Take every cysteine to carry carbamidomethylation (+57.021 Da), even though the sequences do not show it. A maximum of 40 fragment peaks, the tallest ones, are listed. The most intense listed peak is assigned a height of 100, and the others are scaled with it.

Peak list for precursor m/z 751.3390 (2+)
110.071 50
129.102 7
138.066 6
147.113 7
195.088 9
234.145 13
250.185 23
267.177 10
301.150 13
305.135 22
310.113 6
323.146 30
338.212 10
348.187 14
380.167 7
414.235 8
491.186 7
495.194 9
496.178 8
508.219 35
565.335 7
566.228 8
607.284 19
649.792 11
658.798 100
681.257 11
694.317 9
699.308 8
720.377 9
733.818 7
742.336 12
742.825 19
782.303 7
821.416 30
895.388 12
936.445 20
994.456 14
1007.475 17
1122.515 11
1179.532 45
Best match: NAHGDAN(+0.98)TIVCNSK
Reliability: almost certain
Also possible: none
Modified residues: deamidation on N7
Chemical formula: C59H96N20O24S
Calculated mass: 1500.6627 Da
Share of listed intensity explained: 85%
Bond coverage: 13 of 13
Source protein: Galectin-1 (LGALS1, P09382)
Position in protein: 51-64
Residues whose order the peaks leave open: none
Fragment annotation:
110.071 50 imm. H
129.102 7 y1-H2O
138.066 6 ?
147.113 7 y1
195.088 9 internal HG
234.145 13 y2
250.185 23 ?
267.177 10 ?
301.150 13 ?
305.135 22 b3-H2O
310.113 6 internal HGD
323.146 30 b3
338.212 10 ?
348.187 14 y3
380.167 7 b4
414.235 8 ?
491.186 7 y4-NH3
495.194 9 b5
496.178 8 ?
508.219 35 y4
565.335 7 ?
566.228 8 b6
607.284 19 y5
649.792 11 y12-H2O++
658.798 100 y12++
681.257 11 b7
694.317 9 y13++
699.308 8 ?
720.377 9 y6
733.818 7 ?
742.336 12 precursor-H2O++
742.825 19 precursor-NH3++
782.303 7 b8
821.416 30 y7
895.388 12 b9
936.445 20 y8
994.456 14 b10
1007.475 17 y9
1122.515 11 y10
1179.532 45 y11

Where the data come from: Sample species: Homo sapiens. Recorded for this sample: strain: HCA2-hTert; material: primary fibroblasts; genotype: ATG7 knockout; treatment: heavy SILAC labeling (13C6 Arg, 13C6 Lys); time: 6 days of labeling; medium: SILAC MEM with 15% dialyzed FBS; setting: confluent quiescent culture. MS2 fragmentation method: HCD.